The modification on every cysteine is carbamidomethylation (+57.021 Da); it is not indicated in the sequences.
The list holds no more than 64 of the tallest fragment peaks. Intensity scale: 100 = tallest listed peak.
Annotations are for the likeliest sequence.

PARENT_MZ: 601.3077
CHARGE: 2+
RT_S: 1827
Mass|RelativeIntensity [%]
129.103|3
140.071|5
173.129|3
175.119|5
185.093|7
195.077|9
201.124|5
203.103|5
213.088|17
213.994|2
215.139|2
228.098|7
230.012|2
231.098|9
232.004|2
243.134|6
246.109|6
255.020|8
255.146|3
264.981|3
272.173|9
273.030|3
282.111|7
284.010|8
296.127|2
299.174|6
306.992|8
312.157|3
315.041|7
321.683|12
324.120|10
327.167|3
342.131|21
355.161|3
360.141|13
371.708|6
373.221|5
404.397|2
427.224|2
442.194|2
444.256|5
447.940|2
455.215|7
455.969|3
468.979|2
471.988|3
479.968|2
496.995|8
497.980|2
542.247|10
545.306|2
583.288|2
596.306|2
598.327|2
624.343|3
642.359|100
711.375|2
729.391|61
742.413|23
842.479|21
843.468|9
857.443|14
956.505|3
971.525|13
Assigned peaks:
  173.129 internal LS-CO
  175.119 y1
  185.093 internal SP
  201.124 internal LS
  203.103 a2
  213.088 b2-H2O
  215.139 internal EL-CO
  231.098 b2
  243.134 internal EL
  255.146 y2-NH3
  272.173 y2
  321.683 y6++
  342.131 b3-H2O
  360.141 b3
  373.221 y3
  444.256 y4
  455.215 b4-H2O
  542.247 b5-H2O
  545.306 y5
  624.343 y6-H2O
  642.359 y6
  711.375 y7-H2O
  729.391 y7
  842.479 y8
  971.525 y9
Best hit: ETELSPTATPR (confident, 99%)
Calculated monoisotopic mass: 1200.5986 Da; Precursor error: +1.8 ppm; Intensity explained: 64%; Taxon: Homo sapiens; Measured neutral mass: 1200.601 Da; Residues the ladder does not order: E1-T2

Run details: Sample from Homo sapiens. Fragmentation technique: HCD.